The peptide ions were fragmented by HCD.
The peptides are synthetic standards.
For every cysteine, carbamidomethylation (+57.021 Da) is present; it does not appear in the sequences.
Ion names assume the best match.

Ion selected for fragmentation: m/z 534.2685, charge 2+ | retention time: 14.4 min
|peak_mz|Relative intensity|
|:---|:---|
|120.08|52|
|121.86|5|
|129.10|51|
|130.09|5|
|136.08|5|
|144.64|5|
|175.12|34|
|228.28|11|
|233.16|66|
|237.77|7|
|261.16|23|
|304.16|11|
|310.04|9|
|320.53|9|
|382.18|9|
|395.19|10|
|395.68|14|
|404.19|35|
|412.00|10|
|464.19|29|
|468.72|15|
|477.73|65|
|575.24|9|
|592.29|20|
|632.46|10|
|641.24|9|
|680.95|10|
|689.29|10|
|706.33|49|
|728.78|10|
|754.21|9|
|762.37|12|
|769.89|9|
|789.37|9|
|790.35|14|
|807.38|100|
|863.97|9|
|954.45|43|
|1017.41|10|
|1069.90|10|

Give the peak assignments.
175.12 y1 +R | 464.19 y3 +CE | 592.29 y4 +K | 706.33 y5 +N | 807.38 y6 +T | 404.19 y6^2+ | 954.45 y7 +F | 477.73 y7^2+ | 261.16 b2 +IF | 789.37 y6-H2O | 790.35 y6-NH3 | 395.19 y6-H2O^2+ | 395.68 y6-NH3^2+ | 468.72 y7-H2O^2+ | 233.16 a2 | 120.08 F immonium

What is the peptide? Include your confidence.
1. IFTNKCER - 99%

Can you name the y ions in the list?
y1, y3, y4, y5, y6 and y7.